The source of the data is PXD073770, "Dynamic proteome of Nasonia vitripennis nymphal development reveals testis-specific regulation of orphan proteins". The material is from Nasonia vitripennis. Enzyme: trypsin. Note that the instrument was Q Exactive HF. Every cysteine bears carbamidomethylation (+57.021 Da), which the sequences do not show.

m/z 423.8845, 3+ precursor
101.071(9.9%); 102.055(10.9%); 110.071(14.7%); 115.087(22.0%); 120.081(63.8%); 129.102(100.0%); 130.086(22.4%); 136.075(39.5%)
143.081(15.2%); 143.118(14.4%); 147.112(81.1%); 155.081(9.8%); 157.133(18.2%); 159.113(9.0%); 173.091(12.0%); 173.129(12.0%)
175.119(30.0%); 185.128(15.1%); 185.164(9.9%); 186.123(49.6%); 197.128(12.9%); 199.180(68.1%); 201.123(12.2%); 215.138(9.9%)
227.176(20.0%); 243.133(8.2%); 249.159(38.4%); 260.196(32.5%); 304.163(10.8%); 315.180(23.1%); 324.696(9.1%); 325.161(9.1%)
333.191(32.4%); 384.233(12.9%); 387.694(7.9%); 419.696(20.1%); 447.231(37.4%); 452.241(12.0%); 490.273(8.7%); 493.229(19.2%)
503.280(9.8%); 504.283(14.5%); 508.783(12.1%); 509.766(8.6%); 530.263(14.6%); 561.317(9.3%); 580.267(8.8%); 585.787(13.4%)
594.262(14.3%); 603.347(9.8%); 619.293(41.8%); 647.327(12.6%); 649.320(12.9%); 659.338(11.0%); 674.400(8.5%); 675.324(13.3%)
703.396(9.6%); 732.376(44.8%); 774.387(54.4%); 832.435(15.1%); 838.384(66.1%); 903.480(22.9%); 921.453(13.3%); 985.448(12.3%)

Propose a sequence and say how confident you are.
  VGKFPFM[+15.9949]ANSR: 99%

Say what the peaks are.
129.102 a(2); 838.384 y(7); 120.081 imm F; 774.387 y(7)-CH4SO; 447.231 y(4); 333.191 int(GKF); 175.119 y(1); 419.696 y(7) 2+; 493.229 y(8) 2+; 530.263 y(5)-CH4SO; 594.262 y(5); 585.787 y(10) 2+; 921.453 y(8)-CH4SO; 985.448 y(8); 387.694 y(7)-CH4SO 2+

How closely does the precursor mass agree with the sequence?
Taking 423.8851 as the calculated m/z, the error equals -1.5 ppm.

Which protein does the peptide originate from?
Dihydrolipoyl dehydrogenase (A0A7M7G3F1), residues 417 to 427.